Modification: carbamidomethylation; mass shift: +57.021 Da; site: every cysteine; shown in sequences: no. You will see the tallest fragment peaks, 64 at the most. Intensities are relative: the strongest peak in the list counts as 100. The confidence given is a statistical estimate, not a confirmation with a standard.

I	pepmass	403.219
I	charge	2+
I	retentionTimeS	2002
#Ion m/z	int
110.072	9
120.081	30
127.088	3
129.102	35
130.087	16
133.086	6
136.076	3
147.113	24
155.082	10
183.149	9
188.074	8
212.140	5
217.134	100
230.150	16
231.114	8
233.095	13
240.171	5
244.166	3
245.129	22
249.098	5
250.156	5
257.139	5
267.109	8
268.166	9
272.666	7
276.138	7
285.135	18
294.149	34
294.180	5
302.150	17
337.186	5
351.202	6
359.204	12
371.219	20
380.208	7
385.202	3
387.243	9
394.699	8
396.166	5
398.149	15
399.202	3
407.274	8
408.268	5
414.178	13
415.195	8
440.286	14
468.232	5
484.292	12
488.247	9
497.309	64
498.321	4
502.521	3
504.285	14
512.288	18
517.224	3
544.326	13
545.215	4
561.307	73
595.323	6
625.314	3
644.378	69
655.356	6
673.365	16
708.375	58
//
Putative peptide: PFGPIM[Oxidation]K
Est. probability: 0.70
Other possibilities: PFGPLM[Oxidation]K (0.25)
These differ only by I and L, which have the same mass.
Observed mass: 804.423 Da
Explained peaks (best match):
120.081,immonium F
127.088,int GP-CO
129.102,y1-H2O
130.087,y1-NH3
147.113,y1
155.082,int GP
217.134,a2
230.150,y2-CH4SO
245.129,b2
268.166,int GPI
276.138,y2-H2O
294.149,y2
302.150,b3
371.219,prec-CH4SO²⁺
399.202,b4
440.286,y4-CH4SO
484.292,a5
497.309,y5-CH4SO
504.285,y4
512.288,b5
561.307,y5
595.323,b6-CH4SO
644.378,y6-CH4SO
708.375,y6

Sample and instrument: Taxon: Homo sapiens. Digestion: trypsin. Fragmentation | HCD.